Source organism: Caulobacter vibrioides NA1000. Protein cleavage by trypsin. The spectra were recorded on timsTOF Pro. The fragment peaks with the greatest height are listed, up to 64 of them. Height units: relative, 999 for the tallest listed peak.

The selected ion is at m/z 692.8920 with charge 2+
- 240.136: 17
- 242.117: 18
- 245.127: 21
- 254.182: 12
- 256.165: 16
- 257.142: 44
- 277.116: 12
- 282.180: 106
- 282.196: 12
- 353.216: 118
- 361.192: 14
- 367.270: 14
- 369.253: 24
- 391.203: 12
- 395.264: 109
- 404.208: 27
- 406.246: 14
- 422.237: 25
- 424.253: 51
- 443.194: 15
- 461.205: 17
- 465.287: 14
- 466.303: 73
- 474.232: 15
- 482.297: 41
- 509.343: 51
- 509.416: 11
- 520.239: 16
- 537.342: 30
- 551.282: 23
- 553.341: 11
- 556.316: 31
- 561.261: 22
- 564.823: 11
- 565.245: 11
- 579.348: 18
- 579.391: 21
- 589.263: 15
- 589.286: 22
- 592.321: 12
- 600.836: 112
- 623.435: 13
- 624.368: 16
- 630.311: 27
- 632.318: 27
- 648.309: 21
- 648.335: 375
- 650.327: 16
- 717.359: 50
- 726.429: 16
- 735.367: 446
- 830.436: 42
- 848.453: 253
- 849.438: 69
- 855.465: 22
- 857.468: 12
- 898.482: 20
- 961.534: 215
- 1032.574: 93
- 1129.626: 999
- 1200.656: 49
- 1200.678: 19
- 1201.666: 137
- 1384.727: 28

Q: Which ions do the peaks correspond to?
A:
240.136: internal-APA
245.127: internal-PF
256.165: b3+
277.116: internal-FE
282.180: internal-LAP
353.216: b4+
395.264: internal-PAIL
404.208: y3+
406.246: b5-H2O+
424.253: b5+
461.205: internal-SPFE
482.297: internal-PAILS
509.343: a6+
537.342: b6+
551.282: y4+
556.316: y10-H2O++
579.348: internal-PAILSP
592.321: y11-NH3++
600.836: y11++
648.335: y5+
717.359: y6-H2O+
735.367: y6+
830.436: y7-H2O+
848.453: y7+
961.534: y8+
1032.574: y9+
1129.626: y10+
1200.656: y11+

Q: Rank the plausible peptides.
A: ALAPAILSPFEQK
Certainty: confident
Runners-up: none

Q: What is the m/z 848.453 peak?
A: You are looking at y7+ at m/z 848.453, which corresponds to the last 7 residues (LSPFEQK), charge 1+.

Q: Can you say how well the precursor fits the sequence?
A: Expected m/z 692.8954; deviation -4.9 ppm.

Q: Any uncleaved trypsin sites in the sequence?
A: Zero missed sites.

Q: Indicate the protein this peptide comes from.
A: NAD-specific glutamate dehydrogenase GdhZ (gdhZ, A0A0H3C571), residues 1428 to 1440.